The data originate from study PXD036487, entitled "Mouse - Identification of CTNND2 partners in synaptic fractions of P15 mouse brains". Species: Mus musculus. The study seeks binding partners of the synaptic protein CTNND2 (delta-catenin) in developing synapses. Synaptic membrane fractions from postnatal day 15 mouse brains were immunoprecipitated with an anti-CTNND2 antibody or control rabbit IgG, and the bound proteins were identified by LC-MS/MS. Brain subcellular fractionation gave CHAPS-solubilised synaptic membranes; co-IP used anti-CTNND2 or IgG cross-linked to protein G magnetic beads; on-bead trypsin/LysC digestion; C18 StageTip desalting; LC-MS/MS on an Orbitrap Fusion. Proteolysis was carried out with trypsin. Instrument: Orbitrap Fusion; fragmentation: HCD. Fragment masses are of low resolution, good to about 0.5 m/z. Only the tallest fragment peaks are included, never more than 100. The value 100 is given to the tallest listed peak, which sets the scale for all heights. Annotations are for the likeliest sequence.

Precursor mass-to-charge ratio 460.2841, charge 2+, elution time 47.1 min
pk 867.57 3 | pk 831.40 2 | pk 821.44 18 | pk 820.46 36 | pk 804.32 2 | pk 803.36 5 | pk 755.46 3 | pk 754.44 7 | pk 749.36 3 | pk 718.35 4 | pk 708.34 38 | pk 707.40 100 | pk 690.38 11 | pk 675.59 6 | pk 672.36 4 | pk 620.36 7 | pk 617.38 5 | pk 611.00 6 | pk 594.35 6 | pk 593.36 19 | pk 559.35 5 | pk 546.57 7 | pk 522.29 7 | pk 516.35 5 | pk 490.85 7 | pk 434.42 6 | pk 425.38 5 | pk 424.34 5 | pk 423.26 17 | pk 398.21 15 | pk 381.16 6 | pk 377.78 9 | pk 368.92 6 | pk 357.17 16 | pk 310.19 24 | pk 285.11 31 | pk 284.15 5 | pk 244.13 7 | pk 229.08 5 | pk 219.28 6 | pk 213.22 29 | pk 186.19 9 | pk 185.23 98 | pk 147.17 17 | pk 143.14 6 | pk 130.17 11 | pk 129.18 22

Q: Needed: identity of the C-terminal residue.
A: Lysine [K].

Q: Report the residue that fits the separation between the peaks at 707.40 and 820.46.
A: Measured gap 113.06 versus residue mass 113.08: a match to leucine or isoleucine (L/I).

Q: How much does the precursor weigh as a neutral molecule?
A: First m/z − 1.00728, then × 2: 918.554 Da.

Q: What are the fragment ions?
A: y1 = 147.17; y3 = 423.26; y5 = 593.36; y6 = 707.40; y7 = 820.46; b2 = 213.22; y1-H2O = 129.18; y6-NH3 = 690.38; a2 = 185.23; y2 or b3-NH3 = 310.19; y3 isotope = 424.34; y5 isotope = 594.35; y6 isotope = 708.34; y7 isotope = 821.44

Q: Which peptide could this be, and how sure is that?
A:
1) VLNGLLYK (high, 99%)

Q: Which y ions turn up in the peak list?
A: y1, y3, y5, y6 and y7.

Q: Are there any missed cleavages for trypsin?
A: No site was missed.

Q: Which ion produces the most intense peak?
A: The ion y6 accounts for m/z 707.40: the last 6 residues (NGLLYK), charge 1+.

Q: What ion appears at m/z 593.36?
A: m/z 593.36 represents y5, namely the last 5 residues (GLLYK), charge 1+.